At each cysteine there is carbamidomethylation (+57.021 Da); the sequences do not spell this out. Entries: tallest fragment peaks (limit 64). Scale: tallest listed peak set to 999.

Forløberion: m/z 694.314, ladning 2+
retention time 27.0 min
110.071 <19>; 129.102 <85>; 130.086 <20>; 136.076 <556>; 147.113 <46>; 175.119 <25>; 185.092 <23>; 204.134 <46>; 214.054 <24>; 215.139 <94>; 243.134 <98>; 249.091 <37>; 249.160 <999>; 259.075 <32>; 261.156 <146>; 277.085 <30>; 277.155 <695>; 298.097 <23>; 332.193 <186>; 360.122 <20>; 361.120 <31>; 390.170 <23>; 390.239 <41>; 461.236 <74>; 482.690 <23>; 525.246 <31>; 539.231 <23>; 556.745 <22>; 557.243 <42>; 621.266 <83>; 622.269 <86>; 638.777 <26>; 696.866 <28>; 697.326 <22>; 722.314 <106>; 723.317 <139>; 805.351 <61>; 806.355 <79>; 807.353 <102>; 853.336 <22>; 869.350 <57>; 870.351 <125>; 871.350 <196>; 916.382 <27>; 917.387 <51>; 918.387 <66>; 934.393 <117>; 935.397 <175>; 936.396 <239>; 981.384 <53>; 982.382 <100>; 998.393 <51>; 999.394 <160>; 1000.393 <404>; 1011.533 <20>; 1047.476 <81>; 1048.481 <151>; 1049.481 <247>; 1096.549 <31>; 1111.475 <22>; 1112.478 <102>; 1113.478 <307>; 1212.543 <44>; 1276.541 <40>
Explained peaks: {"y1+": 147.113, "y2+": 204.134, "y3+": 261.156, "y4+": 332.193, "y5+": 461.236, "y6+": 621.266, "y7+": 722.314, "y8+": 869.350, "y9+": 998.393, "y10+": 1111.475, "b2+": 277.155, "b3+": 390.239, "y1-H2O+": 129.102, "y1-NH3+": 130.086, "y8-CH4SO+": 805.351, "y9-CH4SO+": 934.393, "y10-CH4SO+": 1047.476, "a2+": 249.160, "internal IE-CO": 215.139, "internal IE": 243.134, "internal M[+15.9949]T": 249.091, "internal EM[+15.9949]-H2O": 259.075, "internal EM[+15.9949]": 277.085, "internal CEA": 361.120, "internal IEM[+15.9949]": 390.170, "imm. Y": 136.076}
Match: LYIEM[+15.9949]TCEAGGK
ID confidence: 0.99
Chemical formula: C58H94N14O21S2; Calculated monoisotopic mass: 1386.6159 Da; Matched intensity: 54%; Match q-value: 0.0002; Residues the ladder does not order: L1-Y2

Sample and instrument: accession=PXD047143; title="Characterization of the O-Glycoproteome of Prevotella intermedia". Derived from Prevotella intermedia ATCC 25611 = DSM 20706. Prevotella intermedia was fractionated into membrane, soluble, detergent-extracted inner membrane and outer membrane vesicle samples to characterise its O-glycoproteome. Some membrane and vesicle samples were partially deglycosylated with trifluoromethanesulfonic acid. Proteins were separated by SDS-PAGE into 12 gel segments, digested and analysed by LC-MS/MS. The sample: strain: ATCC 25611. Digested with trypsin. Setup: Orbitrap Fusion Lumos, HCD.